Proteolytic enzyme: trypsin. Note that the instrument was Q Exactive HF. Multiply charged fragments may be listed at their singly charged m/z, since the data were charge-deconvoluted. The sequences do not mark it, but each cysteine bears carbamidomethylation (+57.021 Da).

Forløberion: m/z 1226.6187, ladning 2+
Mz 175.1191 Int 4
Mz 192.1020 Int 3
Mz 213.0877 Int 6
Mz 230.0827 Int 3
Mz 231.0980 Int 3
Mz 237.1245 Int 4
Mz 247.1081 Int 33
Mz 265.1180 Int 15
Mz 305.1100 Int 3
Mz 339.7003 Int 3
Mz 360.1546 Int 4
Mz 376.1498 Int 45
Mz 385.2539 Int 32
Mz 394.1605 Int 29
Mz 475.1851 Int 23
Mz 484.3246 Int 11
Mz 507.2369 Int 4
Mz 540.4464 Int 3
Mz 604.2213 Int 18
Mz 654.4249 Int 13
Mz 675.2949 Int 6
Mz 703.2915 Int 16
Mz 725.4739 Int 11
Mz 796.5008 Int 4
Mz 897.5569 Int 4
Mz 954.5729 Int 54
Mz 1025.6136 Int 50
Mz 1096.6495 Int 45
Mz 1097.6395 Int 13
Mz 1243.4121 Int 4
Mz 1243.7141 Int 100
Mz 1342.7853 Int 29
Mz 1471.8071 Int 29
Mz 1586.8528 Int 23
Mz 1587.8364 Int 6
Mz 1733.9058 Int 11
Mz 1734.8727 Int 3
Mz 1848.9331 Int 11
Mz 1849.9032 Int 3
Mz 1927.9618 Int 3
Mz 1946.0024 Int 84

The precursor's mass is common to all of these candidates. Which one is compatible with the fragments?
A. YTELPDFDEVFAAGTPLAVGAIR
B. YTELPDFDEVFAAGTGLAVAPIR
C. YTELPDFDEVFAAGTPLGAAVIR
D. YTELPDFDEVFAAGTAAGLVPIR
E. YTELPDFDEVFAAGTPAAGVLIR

The peptide is YTELPDFDEVFAAGTAAGLVPIR (D). Series b and y, matched ions: 16 for A, 17 for B, 16 for C, 20 for D and 16 for E.

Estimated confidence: secure, 99%
What each peak is:
ion	m/z
y1	175.1191
y3	385.2539
y4	484.3246
y6	654.4249
y7	725.4739
y8	796.5008
y9	897.5569
y10	954.5729
y11	1025.6136
y12	1096.6495
y13	1243.7141
y14	1342.7853
y15	1471.8071
y16	1586.8528
y17	1733.9058
y18	1848.9331
y19	1946.0024
b2	265.1180
b3	394.1605
b4	507.2369
y19-H2O	1927.9618
b2-H2O	247.1081
b3-H2O	376.1498
a2	237.1245
PD internal	213.0877
TE internal	231.0980
PDF internal	360.1546
PDFD internal	475.1851
PDFDE internal	604.2213
PDFDEV internal	703.2915